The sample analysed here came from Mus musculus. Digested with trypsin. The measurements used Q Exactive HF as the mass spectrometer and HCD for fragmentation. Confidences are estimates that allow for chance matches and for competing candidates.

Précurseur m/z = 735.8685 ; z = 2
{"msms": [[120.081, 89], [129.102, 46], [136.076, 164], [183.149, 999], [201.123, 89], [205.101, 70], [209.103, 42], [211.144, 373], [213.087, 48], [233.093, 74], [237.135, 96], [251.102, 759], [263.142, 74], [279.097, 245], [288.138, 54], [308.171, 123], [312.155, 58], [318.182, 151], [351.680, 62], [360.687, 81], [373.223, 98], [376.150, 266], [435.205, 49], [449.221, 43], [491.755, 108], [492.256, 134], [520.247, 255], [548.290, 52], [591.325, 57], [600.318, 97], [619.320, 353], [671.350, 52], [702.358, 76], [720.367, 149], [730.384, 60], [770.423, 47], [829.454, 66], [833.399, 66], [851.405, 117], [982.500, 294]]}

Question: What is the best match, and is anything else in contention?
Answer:
1. DYPLPDVAHVTML (prob. 99%)

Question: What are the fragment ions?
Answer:
m/z 136.076: imm. Y
m/z 251.102: a2
m/z 263.142: y2
m/z 279.097: b2
m/z 308.171: internal VAH
m/z 312.155: internal PDV
m/z 376.150: b3
m/z 491.755: y9++
m/z 492.256: y9++ isotope
m/z 520.247: internal PDVAH
m/z 548.290: y10++
m/z 600.318: y5
m/z 619.320: internal PDVAHV
m/z 671.350: y6
m/z 770.423: y7
m/z 982.500: y9

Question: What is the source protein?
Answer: Cytochrome c oxidase subunit 4 isoform 1, mitochondrial (Cox4i1, P19783), residues 43 to 55.

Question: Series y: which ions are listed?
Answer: y2, y5, y6, y7, y9 and y10.

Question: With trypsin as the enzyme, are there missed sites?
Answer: No site was missed.

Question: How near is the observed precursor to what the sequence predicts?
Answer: By calculation the m/z is 735.8685, which means an error of 0.0 ppm.